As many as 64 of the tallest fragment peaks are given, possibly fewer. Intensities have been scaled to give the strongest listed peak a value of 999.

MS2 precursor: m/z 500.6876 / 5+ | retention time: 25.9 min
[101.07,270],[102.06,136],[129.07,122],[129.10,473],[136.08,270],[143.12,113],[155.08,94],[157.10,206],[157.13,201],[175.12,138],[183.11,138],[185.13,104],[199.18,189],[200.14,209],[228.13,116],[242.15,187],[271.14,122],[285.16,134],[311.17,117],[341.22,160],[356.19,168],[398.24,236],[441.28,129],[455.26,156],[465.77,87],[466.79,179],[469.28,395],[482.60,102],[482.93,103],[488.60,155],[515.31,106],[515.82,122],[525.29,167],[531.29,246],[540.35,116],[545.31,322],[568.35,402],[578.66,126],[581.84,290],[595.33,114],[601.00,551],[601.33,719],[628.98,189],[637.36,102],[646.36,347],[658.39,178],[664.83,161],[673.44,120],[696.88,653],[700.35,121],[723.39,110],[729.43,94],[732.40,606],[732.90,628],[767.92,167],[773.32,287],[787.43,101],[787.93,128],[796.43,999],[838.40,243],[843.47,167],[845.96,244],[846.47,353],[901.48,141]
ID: LAGGVAVIQVGAATETEMKEKKLR (very high)
PTMs: none | Elemental formula: C108H191N31O34S | Matched intensity: 65% | Bonds covered: 15 of 23 | Order not fixed by the main ion series: L1-A2, G4-V5, I8-Q9, T16-E17, M18-K19, E20-L23
Labelled peaks: 175.12 is y1, 673.44 is y5, 466.79 is y7^2, 581.84 is y9^2, 646.36 is y10^2, 696.88 is y11^2, 732.40 is y12^2, 488.60 is y12^3, 767.92 is y13^2, 796.43 is y14^2, 531.29 is y14^3, 845.96 is y15^2, 185.13 is b2, 242.15 is b3, 398.24 is b5, 469.28 is b6, 568.35 is b7, 200.14 is y3-17^2, 637.36 is y10-18^2, 723.39 is y12-18^2, 787.43 is y14-18^2, 901.48 is y16-17^2, 157.13 is a2, 441.28 is a6, 540.35 is a7, 129.07 is internal AG, 129.10 is internal GV-28, 157.10 is internal GV, 228.13 is internal QV, 285.16 is internal QVG, 341.22 is internal VIQ, 356.19 is internal QVGA, 101.07 is Imm-Q, 102.06 is Imm-E, 732.90 is y12^2 iso1, 787.93 is y14-18^2 iso1, 846.47 is y15^2 iso1

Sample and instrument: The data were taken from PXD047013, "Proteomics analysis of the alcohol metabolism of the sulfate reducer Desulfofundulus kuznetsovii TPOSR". The sample was obtained from Desulfofundulus sp. TPOSR. Sample details: strain: TPOSR (DSM 110707); genome: GCF_011393055.1; material: cells; treatment: lactate (20 mM) as electron donor; time: mid-exponential phase. The peptides come from proteins digested with trypsin. Instrument: Orbitrap Exploris 480 (fragmentation by HCD).